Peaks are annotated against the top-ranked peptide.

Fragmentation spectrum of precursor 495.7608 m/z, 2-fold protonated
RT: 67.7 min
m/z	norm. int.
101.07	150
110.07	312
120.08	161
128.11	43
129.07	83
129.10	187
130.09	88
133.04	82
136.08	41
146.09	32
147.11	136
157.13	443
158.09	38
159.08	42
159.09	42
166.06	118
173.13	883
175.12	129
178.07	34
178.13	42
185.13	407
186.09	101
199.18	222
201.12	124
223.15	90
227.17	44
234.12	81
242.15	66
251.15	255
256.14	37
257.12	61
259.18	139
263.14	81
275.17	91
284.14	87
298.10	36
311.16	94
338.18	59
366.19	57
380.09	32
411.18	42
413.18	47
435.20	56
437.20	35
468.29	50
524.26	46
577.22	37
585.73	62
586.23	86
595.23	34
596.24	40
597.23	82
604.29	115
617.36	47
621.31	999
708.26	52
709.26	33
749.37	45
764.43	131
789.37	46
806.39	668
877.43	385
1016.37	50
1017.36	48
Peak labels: 175.12 (y1+ +R) | 338.18 (y2+ +Y) | 524.26 (y3+ +W) | 621.31 (y4+ +P) | 311.16 (y4++) | 749.37 (y5+ +Q) | 806.39 (y6+ +G) | 877.43 (y7+ +A) | 185.13 (b2+ +LA) | 242.15 (b3+ +G) | 158.09 (y1-NH3+) | 604.29 (y4-NH3+) | 789.37 (y6-NH3+) | 157.13 (a2+) | 129.07 (int AG) | 186.09 (int GQ) | 256.14 (int PW-CO) | 257.12 (int AGQ) | 284.14 (int PW) | 101.07 (immonium Q) | 136.08 (immonium Y) | 159.09 (immonium W)
Best match: LAGQPWYR
ID confidence: confident
Lower-ranked matches: none close
PTMs: none | Error: -1.3 ppm | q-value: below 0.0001 | Source protein: Ileal sodium/bile acid cotransporter (Slc10a2, P70172) | Position in protein: 247-254 | Species: Mus musculus | Measured neutral mass: 989.507 Da

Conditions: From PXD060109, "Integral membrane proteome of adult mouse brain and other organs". Source organism: Mus musculus. Sample details: genotype: wild type; material: kidney; extract: integral membrane fraction (carbonate-extracted); time: adult. The proteins were cleaved with trypsin.